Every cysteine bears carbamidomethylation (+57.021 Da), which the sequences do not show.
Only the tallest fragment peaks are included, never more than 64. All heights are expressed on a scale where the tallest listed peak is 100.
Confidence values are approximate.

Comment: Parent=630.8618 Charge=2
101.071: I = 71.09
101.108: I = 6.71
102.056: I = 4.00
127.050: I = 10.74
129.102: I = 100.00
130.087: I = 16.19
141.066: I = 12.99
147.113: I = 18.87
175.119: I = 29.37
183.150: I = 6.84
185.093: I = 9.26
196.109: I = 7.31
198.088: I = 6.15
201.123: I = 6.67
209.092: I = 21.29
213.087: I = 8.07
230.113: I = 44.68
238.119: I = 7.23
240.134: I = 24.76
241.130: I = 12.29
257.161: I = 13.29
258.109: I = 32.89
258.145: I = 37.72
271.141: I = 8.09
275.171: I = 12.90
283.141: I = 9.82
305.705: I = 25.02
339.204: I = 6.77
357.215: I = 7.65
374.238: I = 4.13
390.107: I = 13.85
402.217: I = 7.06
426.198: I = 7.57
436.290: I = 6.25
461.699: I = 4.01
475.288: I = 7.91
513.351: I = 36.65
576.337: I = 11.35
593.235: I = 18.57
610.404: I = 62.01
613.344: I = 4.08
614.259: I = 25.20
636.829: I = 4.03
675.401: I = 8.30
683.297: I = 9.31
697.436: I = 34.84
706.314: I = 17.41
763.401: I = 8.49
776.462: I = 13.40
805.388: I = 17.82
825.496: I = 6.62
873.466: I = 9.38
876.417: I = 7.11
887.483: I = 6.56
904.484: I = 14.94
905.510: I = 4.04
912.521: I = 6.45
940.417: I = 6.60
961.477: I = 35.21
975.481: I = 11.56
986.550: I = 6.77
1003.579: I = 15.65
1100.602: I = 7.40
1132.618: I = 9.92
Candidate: KEVQTVTSIQK
Reliability: high
Mods: none
Elemental formula: C54H97N15O19
Calculated monoisotopic mass: 1259.7085 Da
Species: Homo sapiens
Order not shown by the fragments: none
Peak annotations:
101.071: I = 71.09 <immonium Q>
101.108: I = 6.71 <a1>
102.056: I = 4.00 <immonium E>
127.050: I = 10.74 <unassigned>
129.102: I = 100.00 <y1-H2O>
130.087: I = 16.19 <y1-NH3>
141.066: I = 12.99 <unassigned>
147.113: I = 18.87 <y1>
175.119: I = 29.37 <unassigned>
183.150: I = 6.84 <unassigned>
185.093: I = 9.26 <unassigned>
196.109: I = 7.31 <unassigned>
198.088: I = 6.15 <unassigned>
201.123: I = 6.67 <unassigned>
209.092: I = 21.29 <unassigned>
213.087: I = 8.07 <unassigned>
230.113: I = 44.68 <unassigned>
238.119: I = 7.23 <unassigned>
240.134: I = 24.76 <b2-H2O>
241.130: I = 12.29 <unassigned>
257.161: I = 13.29 <y2-H2O>
258.109: I = 32.89 <unassigned>
258.145: I = 37.72 <b2>
271.141: I = 8.09 <unassigned>
275.171: I = 12.90 <y2>
283.141: I = 9.82 <unassigned>
305.705: I = 25.02 <unassigned>
339.204: I = 6.77 <b3-H2O>
357.215: I = 7.65 <b3>
374.238: I = 4.13 <unassigned>
390.107: I = 13.85 <unassigned>
402.217: I = 7.06 <unassigned>
426.198: I = 7.57 <unassigned>
436.290: I = 6.25 <unassigned>
461.699: I = 4.01 <unassigned>
475.288: I = 7.91 <y4>
513.351: I = 36.65 <unassigned>
576.337: I = 11.35 <y5>
593.235: I = 18.57 <unassigned>
610.404: I = 62.01 <unassigned>
613.344: I = 4.08 <unassigned>
614.259: I = 25.20 <unassigned>
636.829: I = 4.03 <unassigned>
675.401: I = 8.30 <y6>
683.297: I = 9.31 <unassigned>
697.436: I = 34.84 <unassigned>
706.314: I = 17.41 <unassigned>
763.401: I = 8.49 <unassigned>
776.462: I = 13.40 <y7>
805.388: I = 17.82 <unassigned>
825.496: I = 6.62 <unassigned>
873.466: I = 9.38 <b8>
876.417: I = 7.11 <unassigned>
887.483: I = 6.56 <y8-NH3>
904.484: I = 14.94 <unassigned>
905.510: I = 4.04 <unassigned>
912.521: I = 6.45 <unassigned>
940.417: I = 6.60 <unassigned>
961.477: I = 35.21 <unassigned>
975.481: I = 11.56 <unassigned>
986.550: I = 6.77 <b9>
1003.579: I = 15.65 <y9>
1100.602: I = 7.40 <unassigned>
1132.618: I = 9.92 <y10>

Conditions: The sample originates from Homo sapiens. Experimental condition: material: liver tissue; method: LC-MS/MS, Q Exactive HF. Precursors were fragmented using HCD.